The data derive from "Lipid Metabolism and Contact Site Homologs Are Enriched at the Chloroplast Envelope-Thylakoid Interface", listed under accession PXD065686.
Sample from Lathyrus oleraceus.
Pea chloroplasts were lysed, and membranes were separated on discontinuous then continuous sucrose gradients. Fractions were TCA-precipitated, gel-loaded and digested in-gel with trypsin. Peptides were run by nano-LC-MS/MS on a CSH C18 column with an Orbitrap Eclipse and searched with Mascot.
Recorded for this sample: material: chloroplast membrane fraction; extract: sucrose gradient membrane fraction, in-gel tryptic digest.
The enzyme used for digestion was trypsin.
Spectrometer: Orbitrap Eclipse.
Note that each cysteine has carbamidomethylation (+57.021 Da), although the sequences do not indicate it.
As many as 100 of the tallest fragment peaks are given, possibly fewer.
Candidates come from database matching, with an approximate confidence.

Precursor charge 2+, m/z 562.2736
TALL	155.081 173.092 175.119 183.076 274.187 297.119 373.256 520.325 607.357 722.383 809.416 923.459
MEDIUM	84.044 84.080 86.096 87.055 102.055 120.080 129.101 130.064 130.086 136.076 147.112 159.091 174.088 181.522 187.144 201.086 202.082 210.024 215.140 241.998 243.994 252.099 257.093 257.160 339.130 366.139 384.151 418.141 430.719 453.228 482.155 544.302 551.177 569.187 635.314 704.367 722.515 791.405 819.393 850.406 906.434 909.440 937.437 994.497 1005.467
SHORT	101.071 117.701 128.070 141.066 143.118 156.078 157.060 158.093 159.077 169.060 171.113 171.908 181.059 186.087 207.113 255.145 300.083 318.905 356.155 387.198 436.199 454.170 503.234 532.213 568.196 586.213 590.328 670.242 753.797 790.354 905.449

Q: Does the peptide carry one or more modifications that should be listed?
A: Negative.

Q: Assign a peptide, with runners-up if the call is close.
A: EANSDSFVVR
Match confidence: secure

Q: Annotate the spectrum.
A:
- 175.119: y1
- 274.187: y2
- 373.256: y3
- 520.325: y4
- 607.357: y5
- 722.383: y6
- 809.416: y7
- 923.459: y8
- 994.497: y9
- 201.086: b2
- 158.093: y1-NH3
- 257.160: y2-NH3
- 590.328: y5-NH3
- 704.367: y6-H2O
- 791.405: y7-H2O
- 905.449: y8-H2O
- 906.434: y8-NH3
- 453.228: y8-H2O^2
- 183.076: b2-H2O
- 297.119: b3-H2O
- 384.151: b4-H2O
- 586.213: b6-H2O
- 102.055: a1
- 173.092: a2
- 174.088: internal NS-CO
- 186.087: internal AN
- 202.082: internal NS
- 84.044: immonium E-H2O
- 87.055: immonium N
- 120.080: immonium F

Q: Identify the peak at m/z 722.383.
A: m/z 722.383 is assigned as y6, that is, the last 6 residues (DSFVVR), charge 1+.

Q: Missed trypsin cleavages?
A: No missed sites.